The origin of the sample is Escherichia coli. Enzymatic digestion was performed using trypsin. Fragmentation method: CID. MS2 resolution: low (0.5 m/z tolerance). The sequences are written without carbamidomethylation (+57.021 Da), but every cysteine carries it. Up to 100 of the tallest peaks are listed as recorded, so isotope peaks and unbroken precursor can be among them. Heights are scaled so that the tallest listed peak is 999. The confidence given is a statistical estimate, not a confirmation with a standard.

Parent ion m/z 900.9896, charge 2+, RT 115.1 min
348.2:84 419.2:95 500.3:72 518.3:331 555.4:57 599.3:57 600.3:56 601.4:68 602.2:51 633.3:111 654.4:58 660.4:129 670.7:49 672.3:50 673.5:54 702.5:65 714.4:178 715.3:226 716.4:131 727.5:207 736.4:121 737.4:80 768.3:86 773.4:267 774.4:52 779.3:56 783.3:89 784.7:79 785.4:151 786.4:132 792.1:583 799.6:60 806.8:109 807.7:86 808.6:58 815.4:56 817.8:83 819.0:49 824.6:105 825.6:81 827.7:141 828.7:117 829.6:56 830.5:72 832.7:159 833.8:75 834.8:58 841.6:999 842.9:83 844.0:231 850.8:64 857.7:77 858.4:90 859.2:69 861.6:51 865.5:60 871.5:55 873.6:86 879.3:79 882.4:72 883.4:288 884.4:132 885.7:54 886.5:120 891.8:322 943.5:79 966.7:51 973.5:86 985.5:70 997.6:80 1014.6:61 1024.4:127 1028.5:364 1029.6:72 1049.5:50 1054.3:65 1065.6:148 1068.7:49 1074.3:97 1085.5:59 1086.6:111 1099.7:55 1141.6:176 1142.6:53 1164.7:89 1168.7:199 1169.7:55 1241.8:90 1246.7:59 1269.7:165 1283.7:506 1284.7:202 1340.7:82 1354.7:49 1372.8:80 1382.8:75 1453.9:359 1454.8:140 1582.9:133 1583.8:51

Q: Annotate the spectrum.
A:
mz,ion
1283.7,y12
1028.5,b10
1453.9,b14
518.3,b5
891.8,p-H2O++
773.4,y7
1284.7,y12 13C
1168.7,y11
1141.6,b11
1269.7,b12
1454.8,b14 13C
1582.9,b15
660.4,y6
886.5,y8
633.3,b6
419.2,b4
858.4,b8
348.2,y3
1340.7,b13
943.5,y9
1382.8,y13
500.3,b5-H2O
830.5,a8
1029.6,b10 13C
702.5,a7
1169.7,y11 13C
1142.6,b11 13C
774.4,y7 13C
1583.8,b15 13C

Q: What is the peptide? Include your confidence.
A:
1. ATFVVDPQGIIQAIEVT (prob. 99%)